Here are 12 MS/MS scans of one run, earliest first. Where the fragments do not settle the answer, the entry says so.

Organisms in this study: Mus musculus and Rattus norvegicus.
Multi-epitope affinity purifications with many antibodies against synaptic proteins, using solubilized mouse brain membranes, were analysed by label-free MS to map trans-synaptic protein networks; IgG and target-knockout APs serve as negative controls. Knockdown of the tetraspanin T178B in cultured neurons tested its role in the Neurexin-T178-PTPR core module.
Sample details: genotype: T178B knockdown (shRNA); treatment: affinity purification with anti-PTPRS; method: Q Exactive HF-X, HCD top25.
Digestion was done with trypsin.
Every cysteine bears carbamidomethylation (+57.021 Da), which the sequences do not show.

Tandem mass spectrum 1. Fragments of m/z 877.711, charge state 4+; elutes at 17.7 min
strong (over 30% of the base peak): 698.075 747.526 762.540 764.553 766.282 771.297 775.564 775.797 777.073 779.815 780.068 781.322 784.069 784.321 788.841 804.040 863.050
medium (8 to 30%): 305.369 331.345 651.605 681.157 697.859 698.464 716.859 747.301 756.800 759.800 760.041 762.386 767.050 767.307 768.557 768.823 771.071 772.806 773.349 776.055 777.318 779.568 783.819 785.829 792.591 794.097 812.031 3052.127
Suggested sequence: no peptide assigned
Precursor neutral mass: 3506.815 Da

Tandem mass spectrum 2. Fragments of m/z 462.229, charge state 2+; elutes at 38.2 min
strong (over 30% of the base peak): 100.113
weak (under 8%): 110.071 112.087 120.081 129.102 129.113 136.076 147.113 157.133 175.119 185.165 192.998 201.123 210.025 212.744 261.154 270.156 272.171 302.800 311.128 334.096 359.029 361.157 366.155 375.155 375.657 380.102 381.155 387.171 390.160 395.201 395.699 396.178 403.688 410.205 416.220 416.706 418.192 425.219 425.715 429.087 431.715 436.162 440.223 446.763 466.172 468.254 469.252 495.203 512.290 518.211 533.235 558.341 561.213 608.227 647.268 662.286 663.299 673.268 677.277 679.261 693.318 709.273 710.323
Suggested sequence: none found
Precursor neutral mass: 922.443 Da

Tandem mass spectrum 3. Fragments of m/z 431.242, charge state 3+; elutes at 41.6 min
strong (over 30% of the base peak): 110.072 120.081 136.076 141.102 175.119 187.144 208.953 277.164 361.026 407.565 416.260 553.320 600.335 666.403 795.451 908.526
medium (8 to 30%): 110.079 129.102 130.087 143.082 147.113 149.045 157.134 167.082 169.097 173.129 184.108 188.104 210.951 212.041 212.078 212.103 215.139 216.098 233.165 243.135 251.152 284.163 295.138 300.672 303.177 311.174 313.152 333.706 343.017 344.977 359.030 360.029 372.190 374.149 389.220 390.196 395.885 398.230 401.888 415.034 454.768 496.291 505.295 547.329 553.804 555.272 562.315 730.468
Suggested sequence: none found
Precursor neutral mass: 1290.704 Da

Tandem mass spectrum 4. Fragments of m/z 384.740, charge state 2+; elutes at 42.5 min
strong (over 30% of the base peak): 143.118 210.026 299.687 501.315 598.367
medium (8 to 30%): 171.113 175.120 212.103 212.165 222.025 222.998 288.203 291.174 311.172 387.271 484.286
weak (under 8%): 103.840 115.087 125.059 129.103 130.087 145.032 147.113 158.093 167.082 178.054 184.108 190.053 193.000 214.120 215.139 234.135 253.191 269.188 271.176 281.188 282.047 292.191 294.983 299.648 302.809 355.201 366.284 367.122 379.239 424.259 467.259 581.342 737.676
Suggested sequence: GIPNVLR
Estimated probability: 0.90
Intensity explained: 73%; Bond coverage: 5 of 6; Precursor neutral mass: 767.465 Da
Annotated peaks:
175.120 y1
288.203 y2
387.271 y3
501.315 y4
598.367 y5
299.687 y5++
171.113 b2
158.093 y1-NH3
271.176 y2-NH3
484.286 y4-NH3
581.342 y5-NH3
291.174 y5-NH3++
143.118 a2
184.108 int PN-CO
212.103 int PN
214.120 int NV
311.172 int PNV

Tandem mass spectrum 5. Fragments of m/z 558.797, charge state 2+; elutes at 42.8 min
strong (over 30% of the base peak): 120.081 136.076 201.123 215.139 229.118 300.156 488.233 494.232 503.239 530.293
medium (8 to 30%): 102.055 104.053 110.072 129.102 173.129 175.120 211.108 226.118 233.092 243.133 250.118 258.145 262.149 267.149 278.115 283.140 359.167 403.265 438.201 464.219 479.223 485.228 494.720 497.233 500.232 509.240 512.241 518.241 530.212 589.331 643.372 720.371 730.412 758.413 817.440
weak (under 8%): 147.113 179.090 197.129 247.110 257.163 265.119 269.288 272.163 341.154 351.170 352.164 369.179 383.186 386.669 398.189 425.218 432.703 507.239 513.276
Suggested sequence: unidentified
Precursor neutral mass: 1115.579 Da

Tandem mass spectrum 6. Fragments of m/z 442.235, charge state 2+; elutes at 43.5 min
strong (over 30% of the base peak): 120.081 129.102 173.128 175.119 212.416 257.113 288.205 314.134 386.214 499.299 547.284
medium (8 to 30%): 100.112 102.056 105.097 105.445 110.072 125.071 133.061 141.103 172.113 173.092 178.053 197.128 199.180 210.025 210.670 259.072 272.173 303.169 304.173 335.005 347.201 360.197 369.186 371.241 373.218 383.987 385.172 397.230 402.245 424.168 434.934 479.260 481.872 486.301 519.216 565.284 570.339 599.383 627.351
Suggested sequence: EPSAPVQR
Estimated probability: 0.35
Precursor neutral mass: 882.455 Da
Annotated peaks:
175.119 y1
402.245 y3
499.299 y4
570.339 y5
314.134 b3
385.172 b4
102.056 a1

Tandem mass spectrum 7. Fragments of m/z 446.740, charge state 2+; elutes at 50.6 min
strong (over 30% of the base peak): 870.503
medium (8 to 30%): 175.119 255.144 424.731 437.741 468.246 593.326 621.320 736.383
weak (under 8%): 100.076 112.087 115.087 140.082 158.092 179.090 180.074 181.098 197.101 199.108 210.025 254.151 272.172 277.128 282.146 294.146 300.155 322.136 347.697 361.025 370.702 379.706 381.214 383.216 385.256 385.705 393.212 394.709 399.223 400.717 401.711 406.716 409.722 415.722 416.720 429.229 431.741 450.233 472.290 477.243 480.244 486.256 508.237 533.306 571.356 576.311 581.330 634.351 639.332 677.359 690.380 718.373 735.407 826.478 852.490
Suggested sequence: RPGFYPR
Estimated probability: 0.45
Precursor neutral mass: 891.465 Da
Annotated peaks:
175.119 y1
272.172 y2
639.332 y5
736.383 y6
621.320 b5
718.373 b6
158.092 y1-NH3
255.144 y2-NH3
593.326 a5
690.380 a6
437.741 precursor-H2O++
112.087 imm R-NH3

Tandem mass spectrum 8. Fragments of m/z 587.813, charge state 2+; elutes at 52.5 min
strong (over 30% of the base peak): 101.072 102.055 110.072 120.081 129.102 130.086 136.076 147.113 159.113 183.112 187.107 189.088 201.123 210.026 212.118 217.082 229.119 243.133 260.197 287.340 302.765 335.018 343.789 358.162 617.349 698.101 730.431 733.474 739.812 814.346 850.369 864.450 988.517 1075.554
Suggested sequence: unidentified
Precursor neutral mass: 1173.611 Da

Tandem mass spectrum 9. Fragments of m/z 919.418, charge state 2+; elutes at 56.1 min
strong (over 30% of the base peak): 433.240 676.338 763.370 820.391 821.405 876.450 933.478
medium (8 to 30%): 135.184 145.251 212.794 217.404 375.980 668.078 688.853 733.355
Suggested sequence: not identified
Precursor neutral mass: 1836.821 Da

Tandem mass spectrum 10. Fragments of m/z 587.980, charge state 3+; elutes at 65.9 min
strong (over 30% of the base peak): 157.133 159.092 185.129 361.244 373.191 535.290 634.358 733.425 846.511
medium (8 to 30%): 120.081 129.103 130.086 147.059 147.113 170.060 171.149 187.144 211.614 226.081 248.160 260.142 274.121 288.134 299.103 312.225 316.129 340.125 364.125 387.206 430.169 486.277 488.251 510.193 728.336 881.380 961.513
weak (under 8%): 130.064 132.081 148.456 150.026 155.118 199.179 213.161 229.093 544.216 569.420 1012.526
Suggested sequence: no confident match
Precursor neutral mass: 1760.918 Da

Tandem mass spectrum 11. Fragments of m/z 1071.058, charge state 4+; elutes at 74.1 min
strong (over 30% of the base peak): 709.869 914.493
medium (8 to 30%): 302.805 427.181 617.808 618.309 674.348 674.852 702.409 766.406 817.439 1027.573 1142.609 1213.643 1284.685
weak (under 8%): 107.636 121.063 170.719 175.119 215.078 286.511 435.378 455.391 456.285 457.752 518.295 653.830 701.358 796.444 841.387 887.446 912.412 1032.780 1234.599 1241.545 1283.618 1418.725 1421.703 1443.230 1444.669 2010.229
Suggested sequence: no confident match
Precursor neutral mass: 4280.203 Da

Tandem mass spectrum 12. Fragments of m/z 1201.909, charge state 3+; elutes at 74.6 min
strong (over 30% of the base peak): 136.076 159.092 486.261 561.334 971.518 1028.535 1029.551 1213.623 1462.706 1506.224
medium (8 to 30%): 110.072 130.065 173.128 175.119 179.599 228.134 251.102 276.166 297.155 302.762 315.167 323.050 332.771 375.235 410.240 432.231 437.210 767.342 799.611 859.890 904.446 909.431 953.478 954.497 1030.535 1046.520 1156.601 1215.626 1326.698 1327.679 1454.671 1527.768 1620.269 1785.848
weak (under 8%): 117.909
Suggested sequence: no reliable match
Precursor neutral mass: 3602.705 Da